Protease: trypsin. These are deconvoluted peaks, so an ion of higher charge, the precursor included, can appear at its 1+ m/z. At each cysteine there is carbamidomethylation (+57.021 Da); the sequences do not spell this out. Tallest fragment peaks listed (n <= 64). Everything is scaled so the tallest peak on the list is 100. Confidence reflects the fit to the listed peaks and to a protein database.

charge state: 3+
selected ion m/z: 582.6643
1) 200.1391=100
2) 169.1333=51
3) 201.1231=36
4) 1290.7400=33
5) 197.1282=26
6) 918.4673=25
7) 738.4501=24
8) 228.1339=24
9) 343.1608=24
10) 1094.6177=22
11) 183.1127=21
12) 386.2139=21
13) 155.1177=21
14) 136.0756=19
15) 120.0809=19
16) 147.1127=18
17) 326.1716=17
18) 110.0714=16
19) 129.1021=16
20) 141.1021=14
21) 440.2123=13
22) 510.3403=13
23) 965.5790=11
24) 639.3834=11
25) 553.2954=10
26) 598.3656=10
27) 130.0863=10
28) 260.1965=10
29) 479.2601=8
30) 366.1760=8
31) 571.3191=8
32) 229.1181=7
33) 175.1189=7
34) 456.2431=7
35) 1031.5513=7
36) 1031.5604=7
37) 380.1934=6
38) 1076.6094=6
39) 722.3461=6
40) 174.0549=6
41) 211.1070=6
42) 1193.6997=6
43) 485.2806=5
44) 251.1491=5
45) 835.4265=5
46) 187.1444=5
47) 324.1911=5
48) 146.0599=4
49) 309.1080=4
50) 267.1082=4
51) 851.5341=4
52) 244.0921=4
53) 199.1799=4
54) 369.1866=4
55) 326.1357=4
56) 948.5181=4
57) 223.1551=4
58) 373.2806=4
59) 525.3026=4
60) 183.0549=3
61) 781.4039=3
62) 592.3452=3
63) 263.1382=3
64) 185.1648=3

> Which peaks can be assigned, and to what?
[(110.0714, "Imm-H"), (129.1021, "y1-H2O"), (130.0863, "y1-NH3"), (147.1127, "y1"), (169.1333, "int. PV-CO"), (187.1444, "y3²⁺"), (197.1282, "int. PV"), (200.1391, "a2"), (201.1231, "int. ID-CO"), (211.1070, "b2-NH3"), (223.1551, "int. HI-CO"), (228.1339, "b2"), (229.1181, "int. ID"), (244.0921, "int. EN"), (251.1491, "int. HI"), (260.1965, "y2"), (267.1082, "int. EH"), (326.1357, "b3-NH3"), (326.1716, "int. DIP"), (343.1608, "b3"), (366.1760, "int. VEH"), (373.2806, "y3"), (380.1934, "int. EHI"), (440.2123, "int. PVEN"), (456.2431, "b4"), (479.2601, "int. IVEH"), (510.3403, "y4"), (525.3026, "a5"), (553.2954, "b5"), (639.3834, "y5"), (738.4501, "y6"), (781.4039, "b7"), (851.5341, "y7"), (965.5790, "y8"), (1076.6094, "y9-H2O"), (1094.6177, "y9"), (1290.7400, "y11")]

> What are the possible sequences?
NIDIPVENIVEHIIK [0.99]

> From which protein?
Uncharacterized protein LOC118270264 (LOC118270264, A0A9R0D6B1, Spodoptera frugiperda), residues 571 to 585; it is shared, with other genes numbering 1.

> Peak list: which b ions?
b2, b3, b4, b5 and b7.

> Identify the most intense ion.
Peak m/z 200.1391 -> a2: the first 2 residues (NI), charge 1+, minus CO.

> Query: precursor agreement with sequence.
The deviation from the calculated m/z of 582.6647 is -0.7 ppm.